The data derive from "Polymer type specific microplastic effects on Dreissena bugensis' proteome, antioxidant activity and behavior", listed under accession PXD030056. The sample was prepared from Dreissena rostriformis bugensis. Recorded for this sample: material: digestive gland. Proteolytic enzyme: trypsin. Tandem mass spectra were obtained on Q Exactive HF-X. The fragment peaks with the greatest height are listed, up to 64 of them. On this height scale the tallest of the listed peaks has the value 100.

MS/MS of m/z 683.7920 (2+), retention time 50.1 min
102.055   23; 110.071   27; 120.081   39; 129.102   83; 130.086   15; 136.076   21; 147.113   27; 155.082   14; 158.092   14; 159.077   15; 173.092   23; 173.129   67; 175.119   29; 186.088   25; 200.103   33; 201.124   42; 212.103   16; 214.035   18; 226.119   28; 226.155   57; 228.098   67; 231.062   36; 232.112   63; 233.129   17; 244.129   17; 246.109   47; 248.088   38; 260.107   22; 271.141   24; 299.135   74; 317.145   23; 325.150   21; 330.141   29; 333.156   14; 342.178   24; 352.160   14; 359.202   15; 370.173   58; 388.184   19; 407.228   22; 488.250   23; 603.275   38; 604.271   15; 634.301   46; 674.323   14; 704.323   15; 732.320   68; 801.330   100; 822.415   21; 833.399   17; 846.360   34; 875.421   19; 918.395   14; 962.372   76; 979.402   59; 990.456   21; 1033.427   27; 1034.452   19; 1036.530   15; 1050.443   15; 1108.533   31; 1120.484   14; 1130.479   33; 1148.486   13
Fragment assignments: 102.055 [immonium E] | 120.081 [immonium F] | 226.119 [TAA-18 internal] | 228.098 [b3-18] | 231.062 [y2-17] | 244.129 [TAA internal] | 246.109 [b3] | 248.088 [y2] | 299.135 [b4-18] | 317.145 [b4] | 370.173 [b5-18] | 388.184 [b5] | 488.250 [PKFD internal] | 603.275 [PKFDD internal] | 732.320 [PKFDDE internal] | 875.421 [b9] | 962.372 [y8-17] | 979.402 [y8] | 990.456 [b10] | 1050.443 [y9]
Match: SGTAAPKFDDEND
Probability: 99%
Chemical formula: C56H83N15O25 | Theoretical neutral mass: 1365.5685 Da | Intensity explained: 39% | Bonds covered: 6 of 12 | Protein match: Hyaluronan/mRNA-binding protein domain-containing protein (DPMN_092745, A0A9D4R0C1) | Location: 363-375 | Precursor neutral mass: 1365.569 Da | Termini: one end was not made by the enzyme